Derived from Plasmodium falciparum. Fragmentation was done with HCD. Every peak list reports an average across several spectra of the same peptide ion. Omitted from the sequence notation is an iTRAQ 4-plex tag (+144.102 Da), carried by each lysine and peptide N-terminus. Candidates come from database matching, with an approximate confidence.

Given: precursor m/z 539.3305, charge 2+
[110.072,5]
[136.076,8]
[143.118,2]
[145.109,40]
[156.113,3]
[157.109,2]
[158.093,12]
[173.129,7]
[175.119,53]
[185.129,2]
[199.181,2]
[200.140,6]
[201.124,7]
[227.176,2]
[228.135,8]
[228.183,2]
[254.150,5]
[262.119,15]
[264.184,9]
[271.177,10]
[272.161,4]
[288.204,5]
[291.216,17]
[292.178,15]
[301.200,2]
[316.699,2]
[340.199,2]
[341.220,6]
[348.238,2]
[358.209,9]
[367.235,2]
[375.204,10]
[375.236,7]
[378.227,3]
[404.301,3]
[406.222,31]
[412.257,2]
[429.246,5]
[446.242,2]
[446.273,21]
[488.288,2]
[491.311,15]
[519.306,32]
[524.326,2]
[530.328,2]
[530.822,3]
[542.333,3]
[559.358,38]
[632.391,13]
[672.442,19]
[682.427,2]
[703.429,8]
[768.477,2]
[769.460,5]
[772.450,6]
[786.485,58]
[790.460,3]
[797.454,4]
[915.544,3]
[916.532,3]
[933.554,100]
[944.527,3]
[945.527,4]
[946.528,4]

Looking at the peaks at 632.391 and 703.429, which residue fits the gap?
They sit 71.038 apart, and that matches alanine (A) (residue mass 71.037).

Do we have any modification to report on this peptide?
No, none to report.

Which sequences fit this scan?
FNILASLR
Est. probability: 99%

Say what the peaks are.
145.109 tag ion | 157.109 y1-H2O | 158.093 y1-NH3 | 173.129 int. SL-CO | 175.119 y1 | 185.129 int. LA | 199.181 int. IL-CO | 200.140 int. NI-CO | 201.124 int. SL | 227.176 int. IL | 228.135 int. NI | 254.150 int. LAS-H2O | 264.184 a1 | 271.177 y2-NH3 | 272.161 int. LAS | 288.204 y2 | 292.178 b1 | 341.220 int. NIL | 358.209 y3-NH3 | 375.236 y3 | 378.227 a2 | 406.222 b2 | 412.257 int. NILA | 429.246 y4-NH3 | 446.273 y4 | 491.311 a3 | 519.306 b3 | 530.328 parent-H2O^2+ | 530.822 parent-NH3^2+ | 542.333 y5-NH3 | 559.358 y5 | 632.391 b4 | 672.442 y6 | 703.429 b5 | 768.477 y7-H2O | 769.460 y7-NH3 | 772.450 b6-H2O | 786.485 y7 | 790.460 b6

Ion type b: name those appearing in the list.
b1, b2, b3, b4, b5 and b6.